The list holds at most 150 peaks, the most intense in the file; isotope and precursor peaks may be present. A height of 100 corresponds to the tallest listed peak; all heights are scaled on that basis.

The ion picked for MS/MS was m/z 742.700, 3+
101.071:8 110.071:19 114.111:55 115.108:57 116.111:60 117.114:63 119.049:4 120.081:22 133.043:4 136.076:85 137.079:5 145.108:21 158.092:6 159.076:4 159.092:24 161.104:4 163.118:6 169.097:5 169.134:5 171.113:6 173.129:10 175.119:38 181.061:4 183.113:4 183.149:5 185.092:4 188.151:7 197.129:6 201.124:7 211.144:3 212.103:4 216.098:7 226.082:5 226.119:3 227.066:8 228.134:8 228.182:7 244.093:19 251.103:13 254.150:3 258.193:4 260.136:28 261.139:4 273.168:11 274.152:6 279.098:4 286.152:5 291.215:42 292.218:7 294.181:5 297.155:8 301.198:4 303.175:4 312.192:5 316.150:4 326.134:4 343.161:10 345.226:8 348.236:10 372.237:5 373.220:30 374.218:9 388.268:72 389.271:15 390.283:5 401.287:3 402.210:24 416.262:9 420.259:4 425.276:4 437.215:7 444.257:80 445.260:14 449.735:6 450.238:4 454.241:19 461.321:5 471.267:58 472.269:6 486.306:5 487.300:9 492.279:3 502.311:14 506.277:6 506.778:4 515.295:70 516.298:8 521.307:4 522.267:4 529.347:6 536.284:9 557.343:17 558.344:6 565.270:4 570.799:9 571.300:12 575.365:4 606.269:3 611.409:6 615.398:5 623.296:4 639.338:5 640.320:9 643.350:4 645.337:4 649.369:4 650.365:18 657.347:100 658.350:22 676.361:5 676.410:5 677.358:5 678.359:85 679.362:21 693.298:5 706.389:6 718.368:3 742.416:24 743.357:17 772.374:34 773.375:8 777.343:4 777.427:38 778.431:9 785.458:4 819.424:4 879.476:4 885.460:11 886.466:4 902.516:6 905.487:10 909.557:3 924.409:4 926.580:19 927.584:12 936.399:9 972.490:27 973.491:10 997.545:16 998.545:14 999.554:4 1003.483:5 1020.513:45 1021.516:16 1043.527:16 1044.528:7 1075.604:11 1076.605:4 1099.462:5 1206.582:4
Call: (itraq4)-QELYVQDYASIDWPAQR
P(correct): 99%
Monoisotopic mass: 2225.0875 Da
Matched intensity: 60%
Backbone bonds with an ion: 16 of 16
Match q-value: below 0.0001
Organism: Mus musculus
Observed mass: 2225.078 Da
Peaks accounted for: 101.071 = imm. Q | 114.111 = reporter ion | 115.108 = reporter ion | 116.111 = reporter ion | 117.114 = reporter ion | 136.076 = imm. Y | 137.079 = imm. Y iso1 | 145.108 = intact tag | 158.092 = y1-NH3 | 159.076 = internal AS | 159.092 = imm. W | 169.097 = internal PA | 173.129 = internal SI-CO | 175.119 = y1 | 183.113 = internal SI-H2O | 201.124 = internal SI | 216.098 = internal QD-CO | 228.134 = internal VQ | 244.093 = internal QD | 251.103 = internal DY-CO | 273.168 = b1 | 279.098 = internal DY | 286.152 = y2-NH3 | 297.155 = internal PAQ | 303.175 = y2 | 316.150 = internal SID | 343.161 = internal VQD | 374.218 = y3 | 402.210 = b2 | 454.241 = y4-NH3 | 471.267 = y4 | 472.269 = y4 iso1 | 487.300 = a3 | 515.295 = b3 | 516.298 = b3 iso1 | 522.267 = y9(2+) | 640.320 = y5-NH3 | 650.365 = a4 | 657.347 = y5 | 658.350 = y5 iso1 | 678.359 = b4 | 679.362 = b4 iso1 | 772.374 = y6 | 773.375 = y6 iso1 | 777.427 = b5 | 778.431 = b5 iso1 | 885.460 = y7 | 886.466 = y7 iso1 | 905.487 = b6 | 972.490 = y8 | 973.491 = y8 iso1 | 1003.483 = b7-NH3 | 1020.513 = b7 | 1021.516 = b7 iso1 | 1043.527 = y9 | 1044.528 = y9 iso1 | 1206.582 = y10

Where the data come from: The sample material stems from Mus musculus. Sample details: material: sperm; itraq mix: Cmtm4 knockout and wild type. Protease: trypsin. The measurements were made on Q Exactive.